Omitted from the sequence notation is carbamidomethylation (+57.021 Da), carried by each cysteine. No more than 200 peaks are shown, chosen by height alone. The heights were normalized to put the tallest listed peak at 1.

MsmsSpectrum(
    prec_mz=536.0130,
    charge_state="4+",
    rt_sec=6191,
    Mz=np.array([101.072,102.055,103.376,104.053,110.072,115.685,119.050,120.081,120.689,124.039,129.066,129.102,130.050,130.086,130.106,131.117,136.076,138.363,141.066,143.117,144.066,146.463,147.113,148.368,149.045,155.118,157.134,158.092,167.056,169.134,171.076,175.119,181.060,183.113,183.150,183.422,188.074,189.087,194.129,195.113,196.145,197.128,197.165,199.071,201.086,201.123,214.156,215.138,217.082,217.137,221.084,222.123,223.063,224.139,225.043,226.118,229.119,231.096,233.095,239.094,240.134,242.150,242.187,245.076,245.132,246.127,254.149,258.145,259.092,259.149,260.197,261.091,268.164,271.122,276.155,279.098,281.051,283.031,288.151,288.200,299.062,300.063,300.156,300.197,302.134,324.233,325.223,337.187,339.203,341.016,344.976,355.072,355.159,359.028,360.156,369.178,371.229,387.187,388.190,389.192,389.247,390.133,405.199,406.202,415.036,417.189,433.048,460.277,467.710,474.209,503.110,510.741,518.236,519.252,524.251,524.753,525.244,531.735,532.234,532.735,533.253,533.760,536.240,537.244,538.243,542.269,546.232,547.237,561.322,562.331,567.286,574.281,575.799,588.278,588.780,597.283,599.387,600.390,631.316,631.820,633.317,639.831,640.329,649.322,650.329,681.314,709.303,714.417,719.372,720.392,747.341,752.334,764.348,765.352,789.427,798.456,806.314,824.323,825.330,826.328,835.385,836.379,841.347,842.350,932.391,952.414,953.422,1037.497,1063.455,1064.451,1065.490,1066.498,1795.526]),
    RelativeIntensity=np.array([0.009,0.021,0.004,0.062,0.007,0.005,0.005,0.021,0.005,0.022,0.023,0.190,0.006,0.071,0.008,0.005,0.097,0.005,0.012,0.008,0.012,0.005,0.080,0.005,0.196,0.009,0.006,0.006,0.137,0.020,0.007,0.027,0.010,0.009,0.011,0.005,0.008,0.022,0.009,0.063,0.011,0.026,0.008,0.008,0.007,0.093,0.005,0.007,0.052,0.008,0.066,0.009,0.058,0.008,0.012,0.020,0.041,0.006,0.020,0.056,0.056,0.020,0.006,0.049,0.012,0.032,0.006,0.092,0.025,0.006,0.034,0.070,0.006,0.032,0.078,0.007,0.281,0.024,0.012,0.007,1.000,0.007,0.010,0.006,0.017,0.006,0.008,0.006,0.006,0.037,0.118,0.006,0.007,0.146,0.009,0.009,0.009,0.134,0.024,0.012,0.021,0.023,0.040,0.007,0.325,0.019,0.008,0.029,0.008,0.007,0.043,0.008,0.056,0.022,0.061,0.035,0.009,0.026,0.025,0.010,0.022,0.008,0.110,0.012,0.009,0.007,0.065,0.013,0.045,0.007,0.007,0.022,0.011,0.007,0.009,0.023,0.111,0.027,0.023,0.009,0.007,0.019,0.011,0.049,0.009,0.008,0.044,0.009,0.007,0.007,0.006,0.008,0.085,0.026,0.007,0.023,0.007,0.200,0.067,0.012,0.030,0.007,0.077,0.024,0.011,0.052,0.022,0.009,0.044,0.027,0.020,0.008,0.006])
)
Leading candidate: MREEYDKIQIADLMEEK
Estimated confidence: near certain, 99%
Other contenders: nothing close
Chemical formula: C91H149N23O32S2
Matched intensity: 30%
Backbone bonds with an ion: 13 of 16
Protein's organism: Homo sapiens
Neutral mass: 2140.023 Da
Order not shown by the fragments: M1-R2, Y5-D6, L13-M14
Explained peaks:
101.072	immonium Q
102.055	immonium E
104.053	immonium M
129.102	y1-H2O
130.086	y1-NH3
130.106	y1-H2O isotope
136.076	immonium Y
147.113	y1
258.145	y2-H2O
259.149	y2-H2O isotope
271.122	b2-NH3
276.155	y2
288.151	b2
300.156	internal IAD
360.156	internal DLM
387.187	y3-H2O
388.190	y3-H2O isotope
389.192	y3-H2O 2nd isotope
390.133	internal MEE
405.199	y3
406.202	y3 isotope
417.189	b3
467.710	b7-H2O++
518.236	a4
524.251	b8-H2O++
524.753	b8-H2O++ isotope
533.253	b8++
546.232	b4
547.237	b4 isotope
588.278	b9-H2O++
588.780	b9-H2O++ isotope
597.283	b9++
631.316	y5-H2O
649.322	y5
650.329	y5 isotope
764.348	y6
765.352	y6 isotope
806.314	b6-H2O
824.323	b6
825.330	b6 isotope
826.328	b6 2nd isotope
835.385	y7
952.414	b7
953.422	b7 isotope

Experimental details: Organism(s): Homo sapiens. Protein cleavage by trypsin. Dissociation method: HCD.